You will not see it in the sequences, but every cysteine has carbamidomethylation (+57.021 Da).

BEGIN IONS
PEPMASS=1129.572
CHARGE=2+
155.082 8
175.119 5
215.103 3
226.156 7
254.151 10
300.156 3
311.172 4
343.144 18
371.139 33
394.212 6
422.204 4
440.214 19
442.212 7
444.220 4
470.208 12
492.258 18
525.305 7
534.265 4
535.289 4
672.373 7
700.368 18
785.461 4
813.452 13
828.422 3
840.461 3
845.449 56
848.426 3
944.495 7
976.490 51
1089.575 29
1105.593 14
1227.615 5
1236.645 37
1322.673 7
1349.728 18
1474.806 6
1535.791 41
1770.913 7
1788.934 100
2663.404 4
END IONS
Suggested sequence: CN(-17.03)LVPGVGELFIMPTLTNSGR
Match probability: 75%
Next best: other 25%
Marked peaks: 175.119: y1 +R, 534.265: y5, 845.449: y8 +PTL, 976.490: y9 +M, 1089.575: y10 +I, 1236.645: y11 +F, 1349.728: y12 +L, 1535.791: y14 +GE, 1788.934: y17 +PGV, 371.139: b3 +CN(-17.03)L, 470.208: b4 +V, 828.422: y8-NH3, 1770.913: y17-H2O, 343.144: a3, 442.212: a4, 155.082: internal PG, 254.151: internal VPG, 300.156: internal GEL, 311.172: internal PGVG, 440.214: internal PGVGE

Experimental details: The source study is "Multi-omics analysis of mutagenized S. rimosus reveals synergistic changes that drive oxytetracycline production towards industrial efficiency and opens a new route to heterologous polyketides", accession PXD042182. Sample source (organism): Streptomyces rimosus subsp. rimosus. Conditions of this sample: material: cells. Proteolytic enzyme: trypsin. MS used: Q Exactive HF. Fragments with a clear isotope pattern were recalculated as singly charged ions.